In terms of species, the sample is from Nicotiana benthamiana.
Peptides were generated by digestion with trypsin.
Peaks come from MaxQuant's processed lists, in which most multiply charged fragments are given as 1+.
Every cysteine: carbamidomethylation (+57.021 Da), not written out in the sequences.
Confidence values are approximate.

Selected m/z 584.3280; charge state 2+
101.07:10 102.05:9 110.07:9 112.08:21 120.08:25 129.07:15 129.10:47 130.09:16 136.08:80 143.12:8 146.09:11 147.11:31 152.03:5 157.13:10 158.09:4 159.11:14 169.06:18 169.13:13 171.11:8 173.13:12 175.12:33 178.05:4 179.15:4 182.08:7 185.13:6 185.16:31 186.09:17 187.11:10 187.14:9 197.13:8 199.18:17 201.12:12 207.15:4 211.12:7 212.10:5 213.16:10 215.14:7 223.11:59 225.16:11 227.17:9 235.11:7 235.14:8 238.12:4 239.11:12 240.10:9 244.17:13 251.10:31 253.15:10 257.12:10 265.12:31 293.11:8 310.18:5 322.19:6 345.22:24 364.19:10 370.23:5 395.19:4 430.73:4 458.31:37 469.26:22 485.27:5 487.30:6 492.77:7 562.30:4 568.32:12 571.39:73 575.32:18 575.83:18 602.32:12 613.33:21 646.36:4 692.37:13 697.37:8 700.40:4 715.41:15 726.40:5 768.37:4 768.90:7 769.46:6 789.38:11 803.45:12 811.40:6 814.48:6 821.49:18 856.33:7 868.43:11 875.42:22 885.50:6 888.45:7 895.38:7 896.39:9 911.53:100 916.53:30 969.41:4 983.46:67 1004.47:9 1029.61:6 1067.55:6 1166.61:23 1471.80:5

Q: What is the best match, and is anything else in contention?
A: QQPVLDQLAR
Estimated confidence: confident, 99%

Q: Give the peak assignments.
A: 101.07 -> a1+; 158.09 -> y1-NH3+; 175.12 -> y1+; 239.11 -> b2-H2O+; 240.10 -> b2-NH3+; 257.12 -> b2+; 487.30 -> y4+; 575.32 -> prec-H2O++; 602.32 -> y5+; 715.41 -> y6+; 814.48 -> y7+; 911.53 -> y8+

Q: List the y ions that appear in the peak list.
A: y1, y4, y5, y6, y7 and y8.

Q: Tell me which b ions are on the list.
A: b2.

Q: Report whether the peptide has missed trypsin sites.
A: There are none.